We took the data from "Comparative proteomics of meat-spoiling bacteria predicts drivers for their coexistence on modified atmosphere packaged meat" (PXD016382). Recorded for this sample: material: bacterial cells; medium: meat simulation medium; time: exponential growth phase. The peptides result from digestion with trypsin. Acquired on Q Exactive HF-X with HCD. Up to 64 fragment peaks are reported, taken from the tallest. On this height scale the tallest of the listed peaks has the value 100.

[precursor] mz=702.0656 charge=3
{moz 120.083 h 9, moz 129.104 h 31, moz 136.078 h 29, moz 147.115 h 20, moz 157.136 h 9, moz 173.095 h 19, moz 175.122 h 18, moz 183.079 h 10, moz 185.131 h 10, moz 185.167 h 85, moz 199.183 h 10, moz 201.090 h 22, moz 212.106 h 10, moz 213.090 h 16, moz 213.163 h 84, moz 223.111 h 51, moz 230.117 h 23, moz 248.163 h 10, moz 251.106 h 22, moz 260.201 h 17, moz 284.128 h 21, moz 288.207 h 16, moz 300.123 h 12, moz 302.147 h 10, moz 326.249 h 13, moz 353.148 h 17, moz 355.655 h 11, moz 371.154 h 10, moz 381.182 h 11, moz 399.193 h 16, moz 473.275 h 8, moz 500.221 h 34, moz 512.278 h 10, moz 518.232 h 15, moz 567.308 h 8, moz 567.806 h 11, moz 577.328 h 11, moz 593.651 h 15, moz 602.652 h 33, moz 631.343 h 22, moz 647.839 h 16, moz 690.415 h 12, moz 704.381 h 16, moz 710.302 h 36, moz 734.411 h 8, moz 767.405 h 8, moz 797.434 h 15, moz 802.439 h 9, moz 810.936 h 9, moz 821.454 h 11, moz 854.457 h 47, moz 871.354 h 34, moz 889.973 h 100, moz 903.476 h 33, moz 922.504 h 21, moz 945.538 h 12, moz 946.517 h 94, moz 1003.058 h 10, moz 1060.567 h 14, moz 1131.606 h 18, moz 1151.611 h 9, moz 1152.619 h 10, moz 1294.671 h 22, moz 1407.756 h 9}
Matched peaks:
y1: 175.122
a2: 185.167
b2: 213.163
y2: 288.207
b3: 326.249
y16+++: 593.651
y17+++: 631.343
y13++: 734.411
y14++: 810.936
y15++: 854.457
y16++: 889.973
y17++: 946.517
y18++: 1003.058
Ranked matches:
#1 VLLASH[Oxidation]LGRPNGEVVEELR, 0.40
#2 anything else, 0.60
Neutral mass: 2103.175 Da